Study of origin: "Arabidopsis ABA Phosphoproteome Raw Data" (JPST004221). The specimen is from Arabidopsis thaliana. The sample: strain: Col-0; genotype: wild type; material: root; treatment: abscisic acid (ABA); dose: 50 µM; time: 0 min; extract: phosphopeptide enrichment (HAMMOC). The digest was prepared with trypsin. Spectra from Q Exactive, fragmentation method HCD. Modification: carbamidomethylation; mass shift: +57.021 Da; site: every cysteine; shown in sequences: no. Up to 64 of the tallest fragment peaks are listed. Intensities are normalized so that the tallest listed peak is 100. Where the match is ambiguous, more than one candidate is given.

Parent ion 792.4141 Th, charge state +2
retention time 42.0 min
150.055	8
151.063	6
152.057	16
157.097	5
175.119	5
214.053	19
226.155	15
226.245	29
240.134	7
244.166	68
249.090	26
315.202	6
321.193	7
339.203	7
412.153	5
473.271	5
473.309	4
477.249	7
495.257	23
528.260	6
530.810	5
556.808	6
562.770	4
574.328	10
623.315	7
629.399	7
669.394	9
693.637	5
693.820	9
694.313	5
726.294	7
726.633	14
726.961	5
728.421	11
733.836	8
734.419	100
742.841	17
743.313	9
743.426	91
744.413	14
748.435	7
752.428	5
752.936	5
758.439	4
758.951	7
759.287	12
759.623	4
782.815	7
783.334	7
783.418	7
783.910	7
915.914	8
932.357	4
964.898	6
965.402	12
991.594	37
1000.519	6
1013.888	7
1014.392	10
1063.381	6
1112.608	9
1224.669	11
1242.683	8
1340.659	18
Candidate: (pyro)-QKVSS(ph)PPKPVSAAPK
Chance of being right: 0.95
Molecular formula: C68H115N18O23P; Error: +1.0 ppm; Explained intensity: 39%; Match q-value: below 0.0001; Precursor neutral mass: 1582.814 Da; Stretches of unproven order: Q1-K2, S4-S5, P6-K8, P9-V10, S11-A12, P14-K15
Peak annotations:
y2 +PK: 244.166
y3 +A: 315.202
y5 +SA: 473.271
y7 +PV: 669.394
y10 +PPK: 991.594
y12++ +SS(ph): 623.315
b2 +(pyro)-QK: 240.134
b3 +V: 339.203
b13: 1340.659
y2-H2O: 226.155
y11-H3PO4++: 530.810
y12-H3PO4++: 574.328
b3-H2O: 321.193
b5-H3PO4: 495.257
b13-H3PO4: 1242.683
p-H3PO4++: 743.426